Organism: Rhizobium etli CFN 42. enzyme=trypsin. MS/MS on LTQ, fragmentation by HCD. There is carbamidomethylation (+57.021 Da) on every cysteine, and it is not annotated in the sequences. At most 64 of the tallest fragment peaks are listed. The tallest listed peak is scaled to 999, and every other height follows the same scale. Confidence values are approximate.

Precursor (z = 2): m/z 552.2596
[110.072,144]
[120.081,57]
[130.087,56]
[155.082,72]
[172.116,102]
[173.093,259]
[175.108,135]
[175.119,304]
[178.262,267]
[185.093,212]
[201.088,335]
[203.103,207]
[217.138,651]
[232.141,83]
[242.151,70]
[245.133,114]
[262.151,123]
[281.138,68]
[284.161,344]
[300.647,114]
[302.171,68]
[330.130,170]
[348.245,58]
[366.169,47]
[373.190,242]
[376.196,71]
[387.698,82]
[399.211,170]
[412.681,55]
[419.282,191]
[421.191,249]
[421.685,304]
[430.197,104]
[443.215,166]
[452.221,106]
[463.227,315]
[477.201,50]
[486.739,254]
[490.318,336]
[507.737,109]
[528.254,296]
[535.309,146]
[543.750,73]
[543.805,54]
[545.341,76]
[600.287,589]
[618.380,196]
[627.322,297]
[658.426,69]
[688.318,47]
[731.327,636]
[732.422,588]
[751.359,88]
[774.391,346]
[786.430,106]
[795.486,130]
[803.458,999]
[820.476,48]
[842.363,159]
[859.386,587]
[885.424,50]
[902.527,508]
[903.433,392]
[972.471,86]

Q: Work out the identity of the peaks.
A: {"y1 +R": 175.119, "y2 +S": 262.151, "y3 +N": 376.196, "y4 +S": 463.227, "y5 +H": 600.287, "y5²⁺": 300.647, "y6 +M": 731.327, "y6²⁺": 366.169, "y7 +Q": 859.386, "y7²⁺": 430.197, "y8 +L": 972.471, "y8²⁺": 486.739, "b2 +ML": 245.133, "b3 +Q": 373.190, "b7": 842.363, "b7²⁺": 421.685, "y7-H2O²⁺": 421.191, "b7-H2O²⁺": 412.681, "a2": 217.138, "p-NH3²⁺": 543.750, "imm. H": 110.072}

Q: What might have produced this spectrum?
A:
1. MLQMHSNSR (confidence 99%)

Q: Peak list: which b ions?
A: b2, b3 and b7.

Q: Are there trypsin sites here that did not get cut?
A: No site was missed.

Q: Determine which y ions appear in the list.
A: y1, y2, y3, y4, y5, y6, y7 and y8.